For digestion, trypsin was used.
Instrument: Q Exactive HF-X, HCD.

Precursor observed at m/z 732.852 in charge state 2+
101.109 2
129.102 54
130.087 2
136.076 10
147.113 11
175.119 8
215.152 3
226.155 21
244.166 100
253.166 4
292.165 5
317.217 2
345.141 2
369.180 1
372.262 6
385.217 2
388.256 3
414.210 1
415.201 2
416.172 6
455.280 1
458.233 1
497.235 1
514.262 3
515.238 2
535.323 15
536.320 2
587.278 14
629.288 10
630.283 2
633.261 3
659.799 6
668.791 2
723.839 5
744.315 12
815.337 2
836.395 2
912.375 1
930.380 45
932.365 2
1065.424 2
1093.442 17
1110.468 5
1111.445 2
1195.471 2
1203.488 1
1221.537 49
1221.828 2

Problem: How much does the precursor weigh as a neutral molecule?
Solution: 1463.689 Da = 2 × (m/z − 1.00728).

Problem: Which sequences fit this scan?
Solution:
1. LRDEDDADYKPK (99%)

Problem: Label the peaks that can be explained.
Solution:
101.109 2 immonium K
129.102 54 y1-H2O
130.087 2 y1-NH3
136.076 10 immonium Y
147.113 11 y1
175.119 8 ?
215.152 3 ?
226.155 21 y2-H2O
244.166 100 y2
253.166 4 b2-NH3
292.165 5 int(YK)
317.217 2 ?
345.141 2 ?
369.180 1 ?
372.262 6 y3
385.217 2 b3
388.256 3 ?
414.210 1 ?
415.201 2 ?
416.172 6 ?
455.280 1 ?
458.233 1 ?
497.235 1 b4-NH3
514.262 3 b4
515.238 2 ?
535.323 15 y4
536.320 2 ?
587.278 14 ?
629.288 10 b5
630.283 2 ?
633.261 3 ?
659.799 6 b11^2
668.791 2 ?
723.839 5 ?
744.315 12 b6
815.337 2 ?
836.395 2 ?
912.375 1 b8-H2O
930.380 45 b8
932.365 2 ?
1065.424 2 ?
1093.442 17 b9
1110.468 5 ?
1111.445 2 ?
1195.471 2 ?
1203.488 1 ?
1221.537 49 b10
1221.828 2 ?

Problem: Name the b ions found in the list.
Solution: b3, b4, b5, b6, b8, b9, b10 and b11.

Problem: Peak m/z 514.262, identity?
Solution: m/z 514.262, ion b4, the first 4 residues (LRDE), charge 1+.

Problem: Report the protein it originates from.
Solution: DNA topoisomerase 1 (Top1, Q04750), residues 141 to 152.

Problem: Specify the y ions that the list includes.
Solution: y1, y2, y3 and y4.